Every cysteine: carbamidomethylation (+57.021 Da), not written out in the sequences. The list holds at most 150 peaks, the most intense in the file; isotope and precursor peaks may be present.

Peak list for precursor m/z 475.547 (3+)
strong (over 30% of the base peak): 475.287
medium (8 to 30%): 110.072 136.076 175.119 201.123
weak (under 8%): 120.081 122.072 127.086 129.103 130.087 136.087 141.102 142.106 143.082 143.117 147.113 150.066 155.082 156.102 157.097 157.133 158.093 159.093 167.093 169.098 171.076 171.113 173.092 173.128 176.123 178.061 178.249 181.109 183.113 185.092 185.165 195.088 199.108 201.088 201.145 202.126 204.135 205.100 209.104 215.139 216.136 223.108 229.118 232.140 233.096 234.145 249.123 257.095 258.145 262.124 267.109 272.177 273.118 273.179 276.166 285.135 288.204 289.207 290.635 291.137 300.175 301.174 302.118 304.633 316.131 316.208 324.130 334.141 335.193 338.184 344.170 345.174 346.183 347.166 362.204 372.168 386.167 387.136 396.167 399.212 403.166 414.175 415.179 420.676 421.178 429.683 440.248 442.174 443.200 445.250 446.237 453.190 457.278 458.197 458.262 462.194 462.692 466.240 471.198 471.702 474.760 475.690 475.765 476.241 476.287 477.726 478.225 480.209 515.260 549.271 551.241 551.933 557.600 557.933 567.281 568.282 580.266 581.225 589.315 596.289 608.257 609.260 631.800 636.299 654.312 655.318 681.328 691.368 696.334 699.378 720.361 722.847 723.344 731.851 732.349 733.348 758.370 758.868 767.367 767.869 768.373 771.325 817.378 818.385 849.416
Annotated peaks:
y(1) 147.113
y(2) 234.145
y(3) 335.193
y(4) 466.240
y(5) 567.281
y(6) 654.312
y(7) 817.378
y(8) 2+ 477.726
b(2) 195.088
b(3) 324.130
b(4) 471.198
b(5) 608.257
b(5) 2+ 304.633
b(6) 771.325
b(6) 2+ 386.167
b(7) 2+ 429.683
b(8) 2+ 480.209
y(1)-H2O 129.103
y(1)-NH3 130.087
y(2)-H2O 216.136
y(3)-H2O 2+ 159.093
y(5)-H2O 549.271
y(6)-H2O 636.299
b(4)-H2O 453.190
b(7)-H2O 2+ 420.676
a(2) 167.093
a(5) 580.266
internal-TMT-H2O 316.131
internal-TMT 334.141
internal-HEF-H2O 396.167
internal-HEF 414.175
internal-STMT 421.178
internal-HEFH 551.241
Imm-H 110.072
Imm-F 120.081
Imm-Y 136.076
internal-HEF isotope 415.179
y(8) 2+ isotope 478.225
y(5) isotope 568.282
b(5) isotope 609.260
y(6) isotope 655.318
y(7) isotope 818.385
Leading candidate: GHEFHYSTMTSK
Match probability: 0.99
Elemental formula: C62H89N17O20S | Theoretical neutral mass: 1423.6190 Da | Share of listed intensity explained: 26% | Backbone bonds with an ion: 10 of 11 | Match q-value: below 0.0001 | Observed mass: 1423.619 Da | Order not fixed by the main ion series: G1-H2

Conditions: The specimen is from Moorella thermoacetica ATCC 39073. Sample conditions: strain: ATCC 39073. Peptides were generated by digestion with trypsin. Precursors were fragmented using HCD; instrument: Orbitrap Fusion Lumos.